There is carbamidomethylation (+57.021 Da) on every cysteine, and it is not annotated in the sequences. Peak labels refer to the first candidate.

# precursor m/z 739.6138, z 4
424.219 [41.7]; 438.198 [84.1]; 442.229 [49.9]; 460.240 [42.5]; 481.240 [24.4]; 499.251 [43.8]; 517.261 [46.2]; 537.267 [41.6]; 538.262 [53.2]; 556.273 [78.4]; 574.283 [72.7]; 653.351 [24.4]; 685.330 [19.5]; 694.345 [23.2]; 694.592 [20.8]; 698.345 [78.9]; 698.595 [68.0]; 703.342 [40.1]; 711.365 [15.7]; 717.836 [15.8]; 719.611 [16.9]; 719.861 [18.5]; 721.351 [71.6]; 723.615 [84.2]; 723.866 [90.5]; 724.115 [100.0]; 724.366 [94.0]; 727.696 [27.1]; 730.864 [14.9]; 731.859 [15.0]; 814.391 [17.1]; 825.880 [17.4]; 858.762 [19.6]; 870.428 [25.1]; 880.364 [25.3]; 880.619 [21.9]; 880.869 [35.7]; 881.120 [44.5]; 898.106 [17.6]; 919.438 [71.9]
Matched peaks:
653.351  y11²⁺
517.261  y13³⁺
727.696  y19³⁺
870.428  y23³⁺
919.438  y24³⁺
825.880  b15²⁺
858.762  b23³⁺
711.365  b7-CH4SO
723.615  parent-CH4SO⁴⁺
723.866  parent-CH4SO⁴⁺+i
724.115  parent-CH4SO⁴⁺+2i
724.366  parent-CH4SO⁴⁺+3i
Call: AKM[Oxidation]AVEETRM[Oxidation]GVAEDKVVKNHFASEF
Conf.: about even, 60%
Other candidates: none
Precursor neutral mass: 2954.426 Da

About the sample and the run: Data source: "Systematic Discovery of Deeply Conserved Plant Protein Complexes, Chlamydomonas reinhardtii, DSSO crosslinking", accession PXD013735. This one is from Chlamydomonas reinhardtii. Experimental condition: run type: fraction series; strain: UTEX 90; material: whole-cell native extract; treatment: DSSO crosslinking (0.5 mM, 1 hour); extract: size exclusion chromatography fraction of native extract; fraction: SEC fraction 14. Digestion of the proteins employed chymotrypsin. MS instrument: Orbitrap Fusion Lumos | fragmentation: CID.